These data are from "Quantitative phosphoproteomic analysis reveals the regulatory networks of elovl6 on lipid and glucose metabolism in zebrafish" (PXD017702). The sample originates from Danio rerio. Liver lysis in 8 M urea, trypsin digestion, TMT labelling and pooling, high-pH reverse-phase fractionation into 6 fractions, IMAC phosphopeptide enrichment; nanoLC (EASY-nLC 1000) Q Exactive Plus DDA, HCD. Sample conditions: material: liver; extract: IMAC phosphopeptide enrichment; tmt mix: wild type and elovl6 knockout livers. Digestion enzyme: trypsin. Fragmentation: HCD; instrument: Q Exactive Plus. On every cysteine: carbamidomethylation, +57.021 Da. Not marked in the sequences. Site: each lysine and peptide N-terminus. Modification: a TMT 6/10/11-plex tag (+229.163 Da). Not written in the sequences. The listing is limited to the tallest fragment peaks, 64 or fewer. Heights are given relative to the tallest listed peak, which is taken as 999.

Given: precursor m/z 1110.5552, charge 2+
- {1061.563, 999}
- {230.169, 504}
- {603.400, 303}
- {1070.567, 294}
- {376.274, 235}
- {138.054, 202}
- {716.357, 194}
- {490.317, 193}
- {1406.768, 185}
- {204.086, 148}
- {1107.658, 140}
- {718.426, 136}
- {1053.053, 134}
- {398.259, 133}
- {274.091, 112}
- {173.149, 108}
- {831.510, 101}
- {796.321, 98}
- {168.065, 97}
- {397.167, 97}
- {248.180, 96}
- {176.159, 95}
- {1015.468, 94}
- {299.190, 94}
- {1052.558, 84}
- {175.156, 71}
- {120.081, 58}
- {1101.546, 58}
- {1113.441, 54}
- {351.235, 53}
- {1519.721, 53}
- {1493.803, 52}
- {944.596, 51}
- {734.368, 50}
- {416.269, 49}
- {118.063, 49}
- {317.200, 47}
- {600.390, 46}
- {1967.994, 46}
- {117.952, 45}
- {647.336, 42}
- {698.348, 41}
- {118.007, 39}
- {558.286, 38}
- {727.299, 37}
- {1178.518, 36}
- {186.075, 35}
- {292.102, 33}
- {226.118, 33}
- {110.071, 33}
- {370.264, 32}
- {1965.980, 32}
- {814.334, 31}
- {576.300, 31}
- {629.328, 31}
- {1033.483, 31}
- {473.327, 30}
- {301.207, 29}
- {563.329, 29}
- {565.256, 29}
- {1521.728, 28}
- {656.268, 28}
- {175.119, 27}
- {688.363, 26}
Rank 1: S[Phospho]VCASPSDYLLDINK (0.95); alternatively SVCAS[Phospho]PSDYLLDINK (0.05)
PTMs: phosphorylation on S1
Elemental formula: C88[13C]8H157N20[15N]2O33PS
Calculated mass: 2219.0951 Da
Intensity explained: 60%
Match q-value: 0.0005
Source protein: Utrophin isoform X1 (utrn, A0AC58INB8)
Residues: 1856-1870
Peaks accounted for, assuming the first:
- 230.169: tag ion
- 376.274: y1
- 397.167: b1
- 398.259: b2-H3PO4
- 490.317: y2
- 558.286: b3-H3PO4
- 603.400: y3
- 629.328: b4-H3PO4
- 656.268: b3
- 716.357: b5-H3PO4
- 718.426: y4
- 727.299: b4
- 796.321: b5-H2O
- 814.334: b5
- 831.510: y5
- 944.596: y6
- 1015.468: b8-H3PO4
- 1061.563: precursor-H3PO4 2+
- 1101.546: precursor-H2O 2+
- 1107.658: y7
- 1113.441: b8
- 1406.768: y10
- 1493.803: y11
- 1519.721: b12-H3PO4